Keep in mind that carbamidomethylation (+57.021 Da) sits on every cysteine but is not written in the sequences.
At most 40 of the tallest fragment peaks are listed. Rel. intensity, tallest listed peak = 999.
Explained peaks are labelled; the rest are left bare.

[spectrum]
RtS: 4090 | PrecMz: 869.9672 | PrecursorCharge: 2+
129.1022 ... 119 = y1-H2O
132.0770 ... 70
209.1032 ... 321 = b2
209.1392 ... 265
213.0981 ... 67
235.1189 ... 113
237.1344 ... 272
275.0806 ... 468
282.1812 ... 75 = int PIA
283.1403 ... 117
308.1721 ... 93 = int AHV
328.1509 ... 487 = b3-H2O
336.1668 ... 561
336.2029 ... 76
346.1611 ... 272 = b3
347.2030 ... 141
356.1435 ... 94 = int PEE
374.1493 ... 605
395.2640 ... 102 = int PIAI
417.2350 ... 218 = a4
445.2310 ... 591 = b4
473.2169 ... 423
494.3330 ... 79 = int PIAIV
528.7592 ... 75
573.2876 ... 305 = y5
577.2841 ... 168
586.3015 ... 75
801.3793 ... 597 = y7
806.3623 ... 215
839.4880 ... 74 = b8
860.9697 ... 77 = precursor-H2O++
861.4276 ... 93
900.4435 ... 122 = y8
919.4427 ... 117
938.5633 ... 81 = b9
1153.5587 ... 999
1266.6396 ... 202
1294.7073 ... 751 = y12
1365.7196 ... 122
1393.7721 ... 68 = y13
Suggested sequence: HAHVPIAIVPMPEEAK
Certainty: 90%
Molecular formula: C79H127N21O21S
Theoretical neutral mass: 1737.9236 Da
Precursor error: -2.2 ppm
Intensity explained: 46%
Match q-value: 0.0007
Precursor neutral mass: 1737.920 Da
Stretches of unproven order: H1-A2, P5-I8, P10-M11, P12-K16

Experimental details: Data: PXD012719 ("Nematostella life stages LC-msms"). Sample organism: Nematostella vectensis. Peptides were produced with trypsin as the protease. Acquired on Q Exactive with HCD.